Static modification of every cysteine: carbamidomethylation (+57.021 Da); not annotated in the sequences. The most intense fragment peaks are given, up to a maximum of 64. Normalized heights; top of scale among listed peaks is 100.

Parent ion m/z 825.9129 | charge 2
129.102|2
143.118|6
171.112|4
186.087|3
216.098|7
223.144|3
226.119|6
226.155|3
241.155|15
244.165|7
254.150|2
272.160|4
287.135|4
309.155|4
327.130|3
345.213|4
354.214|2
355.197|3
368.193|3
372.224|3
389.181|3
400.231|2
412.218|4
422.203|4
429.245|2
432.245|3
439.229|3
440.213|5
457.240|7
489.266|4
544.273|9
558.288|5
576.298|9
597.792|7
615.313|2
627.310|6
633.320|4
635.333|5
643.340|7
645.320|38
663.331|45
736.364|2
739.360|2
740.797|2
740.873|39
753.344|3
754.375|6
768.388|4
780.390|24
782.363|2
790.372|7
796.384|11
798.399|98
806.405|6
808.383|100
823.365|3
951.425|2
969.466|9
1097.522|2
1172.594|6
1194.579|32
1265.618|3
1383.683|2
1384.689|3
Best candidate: GLTNAPQYYVGDQPK
P(correct): 98%
Molecular formula: C74H111N19O24
Mass error: +3.8 ppm
Explained intensity: 22%
Bond coverage: 11 of 14
Order not fixed by the main ion series: G1-L2, G11-D12, P14-K15
Peak labels: [(129.102, "y1-H2O"), (143.118, "a2"), (171.112, "b2"), (226.155, "y2-H2O"), (244.165, "y2"), (254.150, "b3-H2O"), (272.160, "b3"), (287.135, "int(TNA)"), (354.214, "y3-H2O"), (355.197, "y3-NH3"), (368.193, "b4-H2O"), (372.224, "y3"), (389.181, "int(PQY)"), (429.245, "a5"), (439.229, "b5-H2O"), (440.213, "b5-NH3"), (457.240, "b5"), (544.273, "y5"), (597.792, "y10^2"), (643.340, "y6"), (806.405, "y7"), (969.466, "y8"), (1097.522, "y9"), (1194.579, "y10"), (1265.618, "y11")]

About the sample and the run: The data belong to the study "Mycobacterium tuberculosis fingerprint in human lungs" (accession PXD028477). The study's record names Homo sapiens and Mycobacterium tuberculosis H37Rv. Sample conditions: material: exhaled breath condensate; extract: total protein, trypsin digest. The protein sample was treated with trypsin for digestion. Instrument of acquisition: Q Exactive HF-X.